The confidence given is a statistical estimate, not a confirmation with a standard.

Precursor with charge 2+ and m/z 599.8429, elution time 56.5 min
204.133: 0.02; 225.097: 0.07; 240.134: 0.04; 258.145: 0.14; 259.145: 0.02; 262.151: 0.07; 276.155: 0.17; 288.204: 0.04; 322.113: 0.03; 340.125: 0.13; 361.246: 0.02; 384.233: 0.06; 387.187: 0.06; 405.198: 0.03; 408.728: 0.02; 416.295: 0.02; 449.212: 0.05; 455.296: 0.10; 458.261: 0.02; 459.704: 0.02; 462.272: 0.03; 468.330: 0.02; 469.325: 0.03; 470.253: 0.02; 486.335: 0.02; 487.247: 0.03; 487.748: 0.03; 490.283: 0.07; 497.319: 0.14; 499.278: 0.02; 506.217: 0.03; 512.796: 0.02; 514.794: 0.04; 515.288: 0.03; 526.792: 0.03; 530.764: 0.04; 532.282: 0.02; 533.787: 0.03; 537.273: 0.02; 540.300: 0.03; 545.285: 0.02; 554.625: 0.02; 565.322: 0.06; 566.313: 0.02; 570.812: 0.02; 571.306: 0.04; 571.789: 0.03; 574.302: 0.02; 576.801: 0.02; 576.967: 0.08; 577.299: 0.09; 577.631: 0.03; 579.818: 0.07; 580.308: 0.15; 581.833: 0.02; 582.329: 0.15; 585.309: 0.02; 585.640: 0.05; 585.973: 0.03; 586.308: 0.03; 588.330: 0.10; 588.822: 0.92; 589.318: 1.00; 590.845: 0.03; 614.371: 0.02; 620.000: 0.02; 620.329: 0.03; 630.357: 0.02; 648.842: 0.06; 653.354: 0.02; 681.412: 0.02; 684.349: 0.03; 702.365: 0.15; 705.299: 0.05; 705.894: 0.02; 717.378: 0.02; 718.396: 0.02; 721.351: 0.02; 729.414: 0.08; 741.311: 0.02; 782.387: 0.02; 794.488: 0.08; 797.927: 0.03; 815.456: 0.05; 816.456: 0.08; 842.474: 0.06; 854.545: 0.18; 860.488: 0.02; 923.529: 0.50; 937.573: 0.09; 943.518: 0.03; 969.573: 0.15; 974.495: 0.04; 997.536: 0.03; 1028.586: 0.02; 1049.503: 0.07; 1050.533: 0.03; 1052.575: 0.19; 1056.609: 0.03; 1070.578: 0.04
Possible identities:
- GIGRIPSLEEK [0.99]
Calculated mass: 1197.6717 Da | Error: -0.4 ppm | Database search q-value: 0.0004 | Neutral mass: 1197.671 Da | Order not shown by the fragments: G1-I2, G3-R4, P6-S7
Ions assigned: b9 (923.529), b10 (1052.575), y2 (276.155), y6 (702.365), y2-H2O (258.145), b5 (497.319), b8 (794.488), y3-H2O (387.187), b4 (384.233), y7 (815.456), y9++ (514.794), precursor-H2O++ (590.845), b10++ (526.792), b9++ (462.272), y3 (405.198), y6-H2O (684.349), a5 (469.325), y9 (1028.586), b7 (681.412)

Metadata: The study develops a proteomic stable isotope probing method that identifies and quantifies 15N incorporation into thousands of proteins from microbial community samples. It was validated with acid mine drainage biofilm standards of known 15N enrichment and then used to follow 15N flow from established into regrowing biofilms over time. These runs are repeat injections of one dynamic SIP sample at the first time point. Sample details: organism: acid mine drainage microbial community; material: biofilm; time: time point 0; setting: laboratory bioreactor, 40 °C, aerobic. The proteins were cleaved with trypsin. Run on LTQ Orbitrap Velos, fragmented with CID.